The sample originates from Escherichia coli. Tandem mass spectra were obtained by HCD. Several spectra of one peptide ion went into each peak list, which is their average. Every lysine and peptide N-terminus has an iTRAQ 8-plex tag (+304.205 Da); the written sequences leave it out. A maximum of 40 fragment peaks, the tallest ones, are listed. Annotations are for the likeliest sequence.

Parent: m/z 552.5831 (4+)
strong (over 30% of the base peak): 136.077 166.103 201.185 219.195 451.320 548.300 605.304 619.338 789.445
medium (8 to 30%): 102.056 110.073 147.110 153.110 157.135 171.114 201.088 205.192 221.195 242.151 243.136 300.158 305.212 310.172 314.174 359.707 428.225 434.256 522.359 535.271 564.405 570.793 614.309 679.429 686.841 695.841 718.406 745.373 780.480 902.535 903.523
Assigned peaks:
451.32	y1
564.41	y2
679.43	y3
780.48	y4
434.26	b1
548.30	b2
619.34	b3
718.41	b4
789.45	b5
902.54	b6
242.15	int(AVA)
300.16	int(EAV)
314.17	int(IEA)
102.06	imm. E
305.21	cleaved tag
903.52	b6 13C
Rank 1: ENAVALIEAVLTDLK [very strong, 99%]
PTMs: only the fixed ones
Elemental formula: C85[13C]14H171N23[15N]2O30
Calculated mass: 2206.3034 Da
Bond coverage: 10 of 14